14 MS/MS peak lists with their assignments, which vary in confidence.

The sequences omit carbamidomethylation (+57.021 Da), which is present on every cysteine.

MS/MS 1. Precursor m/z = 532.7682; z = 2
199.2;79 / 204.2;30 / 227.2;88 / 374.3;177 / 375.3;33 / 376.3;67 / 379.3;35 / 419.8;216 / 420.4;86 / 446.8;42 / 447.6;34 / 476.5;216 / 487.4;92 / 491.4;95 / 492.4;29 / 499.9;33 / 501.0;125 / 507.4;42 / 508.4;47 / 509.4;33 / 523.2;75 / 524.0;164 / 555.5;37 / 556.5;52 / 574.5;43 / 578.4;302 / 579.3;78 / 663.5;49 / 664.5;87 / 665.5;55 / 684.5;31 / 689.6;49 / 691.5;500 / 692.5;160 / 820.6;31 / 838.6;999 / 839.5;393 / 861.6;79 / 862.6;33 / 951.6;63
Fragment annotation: {"y2 +GK": 204.2, "y4 +GN(deam)": 376.3, "y5 +D": 491.4, "y6 +S": 578.4, "y7 +L": 691.5, "y8 +M(ox)": 838.6, "y8(2+)": 419.8, "y9 +L": 951.6, "y9(2+)": 476.5, "b2 +IL": 227.2, "b3 +M(ox)": 374.3, "b4 +L": 487.4, "b5 +S": 574.5, "b6 +D": 689.6, "b8 +GN(deam)": 861.6, "y8-18": 820.6, "b5-18": 556.5, "prec-18(2+)": 524.0, "b3 M+1": 375.3, "y5 M+1": 492.4, "y6 M+1": 579.3, "y7 M+1": 692.5, "y8 M+1": 839.5, "b8 M+1": 862.6}
Proposed peptide: ILM(ox)LSDGN(deam)GK
Posterior probability: 0.95
Molecular formula: C44H77N11O17S

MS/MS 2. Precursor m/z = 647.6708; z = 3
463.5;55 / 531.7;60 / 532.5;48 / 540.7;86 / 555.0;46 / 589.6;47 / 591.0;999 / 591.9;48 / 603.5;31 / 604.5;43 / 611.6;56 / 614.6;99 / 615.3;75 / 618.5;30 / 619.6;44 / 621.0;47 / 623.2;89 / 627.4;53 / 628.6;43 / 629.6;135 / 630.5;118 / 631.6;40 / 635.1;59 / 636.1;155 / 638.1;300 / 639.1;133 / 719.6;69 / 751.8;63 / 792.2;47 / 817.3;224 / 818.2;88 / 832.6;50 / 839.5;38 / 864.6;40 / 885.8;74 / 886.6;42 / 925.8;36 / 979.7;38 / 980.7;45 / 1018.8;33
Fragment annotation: {"y5": 618.5, "y7 +LT": 832.6, "y11(2+)": 623.2, "y14(2+) +MEK": 817.3, "y15(3+) +H": 591.0, "b10(2+)": 555.0, "y16(3+) or y11-17(2+)": 614.6}
Proposed peptide: VAHMEKPEADLTWVSVK with an M+1 precursor
Posterior probability: 0.99
Molecular formula: C87H138N22O26S

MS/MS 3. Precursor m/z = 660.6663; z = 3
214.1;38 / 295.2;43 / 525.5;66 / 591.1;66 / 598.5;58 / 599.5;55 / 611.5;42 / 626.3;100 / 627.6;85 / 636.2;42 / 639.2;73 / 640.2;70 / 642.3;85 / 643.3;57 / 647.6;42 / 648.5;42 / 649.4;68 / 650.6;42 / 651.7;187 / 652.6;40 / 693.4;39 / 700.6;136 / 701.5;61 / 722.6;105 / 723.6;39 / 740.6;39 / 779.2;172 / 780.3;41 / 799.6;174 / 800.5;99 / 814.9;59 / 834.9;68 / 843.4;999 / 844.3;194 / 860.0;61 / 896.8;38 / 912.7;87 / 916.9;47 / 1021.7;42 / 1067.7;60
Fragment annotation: {"y6": 700.6, "y7 +V": 799.6, "y8 +I": 912.7, "y13(2+)": 722.6, "y14(2+) +I": 779.2, "y15(2+) +A": 814.9, "y16(2+) +G": 843.4, "b2 +FM(ox)": 295.2, "b10": 1067.7, "b11(2+) +I": 591.1, "y11-18(2+)": 598.5, "b10-18(2+)": 525.5, "y6 M+1": 701.5, "y7 M+1": 800.5}
Proposed peptide: FM(ox)GAIDDSTLIVTTVHDK with an M+1 precursor
Posterior probability: 0.99
Molecular formula: C86H139N21O30S

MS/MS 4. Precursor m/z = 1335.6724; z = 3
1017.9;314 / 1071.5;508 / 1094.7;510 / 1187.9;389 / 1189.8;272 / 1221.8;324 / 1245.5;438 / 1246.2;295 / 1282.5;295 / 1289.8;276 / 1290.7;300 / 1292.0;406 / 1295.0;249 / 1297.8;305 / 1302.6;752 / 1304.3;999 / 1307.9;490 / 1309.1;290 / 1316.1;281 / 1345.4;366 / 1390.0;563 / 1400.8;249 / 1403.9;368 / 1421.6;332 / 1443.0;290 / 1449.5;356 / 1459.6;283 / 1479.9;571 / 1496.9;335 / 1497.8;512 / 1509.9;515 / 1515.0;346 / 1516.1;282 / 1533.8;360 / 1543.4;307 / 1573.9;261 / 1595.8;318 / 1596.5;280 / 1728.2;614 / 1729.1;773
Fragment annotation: {"y11": 1187.9, "y13 +TT": 1390.0, "y15 +LA": 1573.9, "y17 +GP": 1728.2, "y24(2+)": 1245.5, "y25(2+) +V": 1295.0, "y26(2+) +T": 1345.4, "b15": 1515.0, "b26(2+)": 1307.9, "y14-18": 1443.0, "b15 M+1": 1516.1}
Proposed peptide: VGEISQTVDSNALTVQNSVSFVGPLATTSFSASASFEVR with an M+2 precursor
Posterior probability: 0.50

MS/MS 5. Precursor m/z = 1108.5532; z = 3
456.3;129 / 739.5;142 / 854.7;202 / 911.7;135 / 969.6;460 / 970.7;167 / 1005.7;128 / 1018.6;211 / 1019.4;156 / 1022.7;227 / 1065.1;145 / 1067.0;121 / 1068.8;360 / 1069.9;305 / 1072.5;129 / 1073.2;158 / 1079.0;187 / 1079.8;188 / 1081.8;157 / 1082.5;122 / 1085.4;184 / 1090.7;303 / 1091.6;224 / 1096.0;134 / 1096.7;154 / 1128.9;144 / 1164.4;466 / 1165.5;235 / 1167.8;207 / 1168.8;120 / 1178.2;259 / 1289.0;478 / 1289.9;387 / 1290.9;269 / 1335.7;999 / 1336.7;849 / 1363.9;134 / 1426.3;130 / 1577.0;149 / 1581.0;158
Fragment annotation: {"y7": 739.5, "y8 +D": 854.7, "y9 +D": 969.6, "y10 +V": 1068.8, "y11 +V": 1167.8, "y25(2+)": 1363.9, "b11": 1289.0, "b20(2+)": 1079.0, "y9 M+1": 970.7, "y10 M+1": 1069.9, "y11 M+1": 1168.8, "b11 M+1": 1289.9}
Proposed peptide: DISPALEWYNVPEGTVSLALVVDDPDAPDPK with an M+1 precursor
Posterior probability: 0.60
Alternative assignments: DISPALEWYN(deam)VPEGTVSLALVVDDPDAPDPK, probability 0.30
A deamidated peptide is hard to tell from a heavier isotope of the unmodified one.

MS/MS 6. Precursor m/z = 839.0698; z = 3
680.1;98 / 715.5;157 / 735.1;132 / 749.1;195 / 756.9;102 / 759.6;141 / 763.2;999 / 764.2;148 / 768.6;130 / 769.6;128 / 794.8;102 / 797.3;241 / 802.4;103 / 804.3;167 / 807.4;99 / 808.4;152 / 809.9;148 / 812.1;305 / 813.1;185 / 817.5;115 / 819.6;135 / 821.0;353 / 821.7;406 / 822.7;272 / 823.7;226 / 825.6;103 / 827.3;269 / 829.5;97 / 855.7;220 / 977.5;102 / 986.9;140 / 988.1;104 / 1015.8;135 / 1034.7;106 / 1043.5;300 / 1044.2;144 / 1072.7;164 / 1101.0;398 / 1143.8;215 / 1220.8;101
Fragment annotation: {"y8": 768.6, "y9 +S": 855.7, "y10 +C": 1015.8, "y11 +G": 1072.7, "y16(2+)": 802.4, "y23(2+)": 1143.8, "y23(3+)": 763.2, "b22(2+)": 1101.0, "b16-18(2+)": 821.7, "b20(2+) or y20-18(2+)": 986.9}
Proposed peptide: DIPAKPTTSPESAM(ox)GCSPGALDPAK with an M+1 precursor
Posterior probability: 0.85
Molecular formula: C105H172N28O39S2

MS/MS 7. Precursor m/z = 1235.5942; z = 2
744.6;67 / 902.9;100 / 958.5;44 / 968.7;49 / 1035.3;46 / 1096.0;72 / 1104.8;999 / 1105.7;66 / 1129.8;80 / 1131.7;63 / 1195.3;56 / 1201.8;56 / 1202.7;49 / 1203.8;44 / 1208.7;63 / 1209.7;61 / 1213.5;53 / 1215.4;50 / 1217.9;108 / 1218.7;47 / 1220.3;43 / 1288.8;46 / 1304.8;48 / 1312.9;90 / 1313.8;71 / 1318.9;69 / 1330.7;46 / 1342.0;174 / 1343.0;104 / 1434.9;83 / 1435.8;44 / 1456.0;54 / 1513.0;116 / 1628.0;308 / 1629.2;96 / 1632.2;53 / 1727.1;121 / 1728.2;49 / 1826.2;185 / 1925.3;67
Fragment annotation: {"y8": 968.7, "y9 +Y": 1131.7, "y11 +PL": 1342.0, "y12 +N": 1456.0, "y13 +G": 1513.0, "y14 +N(deam)": 1628.0, "y15 +V": 1727.1, "y16 +V": 1826.2, "y17 +V": 1925.3, "y19(2+) +PW": 1104.8, "b6": 744.6, "b10": 1129.8, "b14": 1632.2, "y19-18(2+)": 1096.0, "y11 M+1": 1343.0, "y14 M+1": 1629.2, "y15 M+1": 1728.2}
Proposed peptide: YVPWVVVN(deam)GNPLYEDYGDIEK
Posterior probability: 0.98
Molecular formula: C116H164N24O36

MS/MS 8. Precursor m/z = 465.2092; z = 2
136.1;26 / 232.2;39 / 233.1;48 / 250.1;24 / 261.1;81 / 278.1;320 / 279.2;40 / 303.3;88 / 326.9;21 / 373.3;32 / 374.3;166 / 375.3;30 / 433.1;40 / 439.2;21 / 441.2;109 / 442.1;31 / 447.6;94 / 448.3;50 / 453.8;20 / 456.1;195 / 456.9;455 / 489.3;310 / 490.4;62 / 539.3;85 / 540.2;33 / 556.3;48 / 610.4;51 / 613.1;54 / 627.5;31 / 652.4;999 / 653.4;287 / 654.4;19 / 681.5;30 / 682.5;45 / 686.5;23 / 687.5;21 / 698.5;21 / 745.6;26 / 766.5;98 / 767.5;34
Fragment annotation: {"y2 +GR": 232.2, "y3 +A": 303.3, "y4 +A": 374.3, "y5 +D": 489.3, "y6 +Y": 652.4, "y6(2+)": 326.9, "y7 +N": 766.5, "b2 +YN": 278.1, "b3 +Y": 441.2, "b4 +D": 556.3, "b5 +A": 627.5, "b6 +A": 698.5, "b2-17": 261.1, "b4-17": 539.3, "a2": 250.1, "prec-18(2+)": 456.1, "y4 M+1": 375.3, "b3 M+1": 442.1, "y5 M+1": 490.4, "b4-17 M+1": 540.2, "y6 M+1": 653.4, "y7 M+1": 767.5}
Proposed peptide: YNYDAAGR
Posterior probability: 0.99
Molecular formula: C40H56N12O14; Specificity: one end was not made by the enzyme

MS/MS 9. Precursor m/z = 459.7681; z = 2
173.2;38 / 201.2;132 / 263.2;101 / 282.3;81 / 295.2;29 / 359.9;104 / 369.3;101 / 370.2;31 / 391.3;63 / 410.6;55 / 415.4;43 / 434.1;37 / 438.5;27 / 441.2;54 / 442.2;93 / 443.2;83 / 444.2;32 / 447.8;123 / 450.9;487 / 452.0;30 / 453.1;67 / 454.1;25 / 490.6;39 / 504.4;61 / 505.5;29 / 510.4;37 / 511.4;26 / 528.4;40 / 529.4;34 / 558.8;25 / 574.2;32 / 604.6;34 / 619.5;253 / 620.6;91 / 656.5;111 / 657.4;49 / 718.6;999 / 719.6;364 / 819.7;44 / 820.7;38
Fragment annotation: {"y2 +PF": 263.2, "y3 +K": 391.3, "y4 +L": 504.4, "y5 +D": 619.5, "y6 +V": 718.6, "y6(2+)": 359.9, "b2 +VT": 201.2, "b4 +VD": 415.4, "b5 +L": 528.4, "b6 +K": 656.5, "b3-18": 282.3, "b5-18": 510.4, "a2": 173.2, "prec-18(2+)": 450.9, "y5 M+1": 620.6, "b6 M+1": 657.4, "y6 M+1": 719.6}
Proposed peptide: VTVDLKPF
Posterior probability: 0.99
Molecular formula: C44H71N9O12; Specificity: one end was not made by the enzyme

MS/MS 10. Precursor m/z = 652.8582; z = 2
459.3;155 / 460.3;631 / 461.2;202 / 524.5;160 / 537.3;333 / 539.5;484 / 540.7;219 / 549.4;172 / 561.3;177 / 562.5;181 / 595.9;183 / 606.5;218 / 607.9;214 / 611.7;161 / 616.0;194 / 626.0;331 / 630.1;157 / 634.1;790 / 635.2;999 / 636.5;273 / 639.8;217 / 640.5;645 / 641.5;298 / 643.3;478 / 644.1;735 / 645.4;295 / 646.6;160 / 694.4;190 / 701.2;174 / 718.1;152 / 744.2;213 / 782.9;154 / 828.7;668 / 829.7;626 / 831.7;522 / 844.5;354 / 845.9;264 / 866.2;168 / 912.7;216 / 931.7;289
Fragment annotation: {"y6": 645.4, "y8 +GE": 831.7, "y10(2+) +M(ox)V": 539.5, "y11(2+) +L": 595.9, "prec-18(2+)": 643.3, "y6 M+1": 646.6}
Proposed peptide: LLM(ox)VGEGSVINR with an M+1 precursor
Posterior probability: 0.40

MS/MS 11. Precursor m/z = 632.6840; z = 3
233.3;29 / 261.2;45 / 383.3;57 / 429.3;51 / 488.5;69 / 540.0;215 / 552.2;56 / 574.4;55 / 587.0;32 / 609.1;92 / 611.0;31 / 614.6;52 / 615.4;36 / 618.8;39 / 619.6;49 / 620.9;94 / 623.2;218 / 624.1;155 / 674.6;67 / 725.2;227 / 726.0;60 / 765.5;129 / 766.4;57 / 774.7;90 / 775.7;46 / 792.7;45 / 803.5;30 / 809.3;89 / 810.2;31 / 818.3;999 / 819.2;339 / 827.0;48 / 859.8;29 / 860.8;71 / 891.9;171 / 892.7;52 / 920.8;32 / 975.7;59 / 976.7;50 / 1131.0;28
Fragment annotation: {"y7(2+)": 383.3, "y9 +PL": 975.7, "y9(2+)": 488.5, "y10(2+) +K": 552.2, "y11(2+) +L": 609.1, "y12(2+) +M": 674.6, "y13(2+) +T": 725.2, "y14(2+) +V": 774.7, "y15(2+) +S": 818.3, "y16(2+) +F": 891.9, "b2 +IF": 261.2, "b11(2+)": 614.6, "b4-18": 429.3, "y15-18(3+) or y15-17(3+)": 540.0, "y7 or y14-18(2+)": 765.5, "y15-18(2+) or y15-17(2+)": 809.3}
Proposed peptide: IFSVTMLKPLPGTEFSK with an M+1 precursor
Posterior probability: 0.99
Molecular formula: C89H143N19O24S

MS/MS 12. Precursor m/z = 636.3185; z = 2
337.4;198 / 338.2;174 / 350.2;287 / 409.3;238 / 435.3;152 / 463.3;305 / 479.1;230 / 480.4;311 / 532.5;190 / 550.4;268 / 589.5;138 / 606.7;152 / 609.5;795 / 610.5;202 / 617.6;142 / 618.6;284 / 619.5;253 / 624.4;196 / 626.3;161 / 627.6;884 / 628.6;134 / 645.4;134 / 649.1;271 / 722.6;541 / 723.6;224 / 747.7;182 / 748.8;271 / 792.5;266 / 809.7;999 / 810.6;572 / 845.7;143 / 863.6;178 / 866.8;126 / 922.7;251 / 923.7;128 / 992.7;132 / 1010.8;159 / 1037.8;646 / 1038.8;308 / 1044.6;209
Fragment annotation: {"y3 +FSR": 409.3, "y4 +A": 480.4, "y5 +E": 609.5, "y6 +I": 722.6, "y7 +S": 809.7, "y8 +L": 922.7, "y9 +D": 1037.8, "b3 +SFD": 350.2, "b4 +L": 463.3, "b5 +S": 550.4, "b7 +IE": 792.5, "b8 +A": 863.6, "b9 +F": 1010.8, "b5-18": 532.5, "b6-18": 645.4, "b8-18": 845.7, "b9-18": 992.7, "a4": 435.3, "prec-18(2+)": 627.6, "y5 M+1": 610.5, "y6 M+1": 723.6, "y7 M+1": 810.6, "y8 M+1": 923.7, "y9 M+1": 1038.8}
Proposed peptide: SFDLSIEAFSR
Posterior probability: 0.99
Molecular formula: C57H86N14O19; Specificity: one end was not made by the enzyme

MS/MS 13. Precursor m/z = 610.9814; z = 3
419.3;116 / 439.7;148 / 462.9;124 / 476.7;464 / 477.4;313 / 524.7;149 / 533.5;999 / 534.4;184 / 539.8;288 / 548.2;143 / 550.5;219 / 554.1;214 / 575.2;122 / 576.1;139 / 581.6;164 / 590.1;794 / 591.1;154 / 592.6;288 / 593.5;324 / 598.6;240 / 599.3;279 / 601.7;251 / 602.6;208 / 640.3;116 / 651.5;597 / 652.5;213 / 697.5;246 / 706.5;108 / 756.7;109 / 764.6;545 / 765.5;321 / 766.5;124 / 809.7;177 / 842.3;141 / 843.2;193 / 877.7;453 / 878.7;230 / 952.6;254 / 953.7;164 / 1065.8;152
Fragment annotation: {"y4": 419.3, "y5 +M": 550.5, "y6 +T": 651.5, "y7 +I": 764.6, "y8 +L": 877.7, "y8(2+)": 439.7, "b9": 952.6, "b9(2+)": 476.7, "b10 +L": 1065.8, "b10(2+)": 533.5, "b11(2+) +I": 590.1, "b14(2+) +TMT": 756.7, "b16(2+) +GN": 842.3, "b6-18": 593.5, "y6 M+1": 652.5, "y7 M+1": 765.5, "y8 M+1": 878.7, "b9 M+1": 953.7}
Proposed peptide: ISGSHENQVLITMTGNK with an M+2 precursor
Posterior probability: 0.90
Molecular formula: C76H129N23O27S

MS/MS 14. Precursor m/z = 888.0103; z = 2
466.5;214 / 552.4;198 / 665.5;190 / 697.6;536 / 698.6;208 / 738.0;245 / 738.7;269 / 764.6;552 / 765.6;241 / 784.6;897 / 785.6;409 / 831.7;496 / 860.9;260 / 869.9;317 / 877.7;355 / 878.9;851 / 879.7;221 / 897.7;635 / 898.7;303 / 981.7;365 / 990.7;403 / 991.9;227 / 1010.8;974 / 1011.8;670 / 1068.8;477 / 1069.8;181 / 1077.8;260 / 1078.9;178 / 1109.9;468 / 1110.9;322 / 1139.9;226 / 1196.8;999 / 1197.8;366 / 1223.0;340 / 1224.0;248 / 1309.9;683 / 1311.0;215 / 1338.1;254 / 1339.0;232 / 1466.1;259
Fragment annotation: {"y7": 697.6, "y8 +S": 784.6, "y9 +L": 897.7, "y10 +L": 1010.8, "y11 +V": 1109.9, "y12 +L": 1223.0, "y13 +D": 1338.1, "y14(2+) +H": 738.0, "b5": 552.4, "b6 +L": 665.5, "b7 +V": 764.6, "b8 +L": 877.7, "b9 +L": 990.7, "b10 +S": 1077.8, "prec-18(2+)": 878.9, "y7 M+1": 698.6, "b7 M+1": 765.6, "y8 M+1": 785.6, "y9 M+1": 898.7, "b9 M+1": 991.9, "y10 M+1": 1011.8, "b10 M+1": 1078.9, "y11 M+1": 1110.9, "y12 M+1": 1224.0, "y13 M+1": 1339.0}
Proposed peptide: LSVHDLVLLSGGHTIGR with an M+1 precursor
Posterior probability: 0.90
Molecular formula: C78H132N24O23

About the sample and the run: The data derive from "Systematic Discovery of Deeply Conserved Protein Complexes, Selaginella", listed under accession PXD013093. Organism: Selaginella moellendorffii. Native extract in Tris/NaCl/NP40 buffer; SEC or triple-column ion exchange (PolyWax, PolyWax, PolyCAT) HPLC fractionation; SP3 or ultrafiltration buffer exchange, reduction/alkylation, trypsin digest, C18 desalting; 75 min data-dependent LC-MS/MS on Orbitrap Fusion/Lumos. Proteolytic enzyme: trypsin. Instrument for these spectra: Orbitrap Fusion Lumos. Fragments were measured at unit resolution, so match them within 0.5 m/z.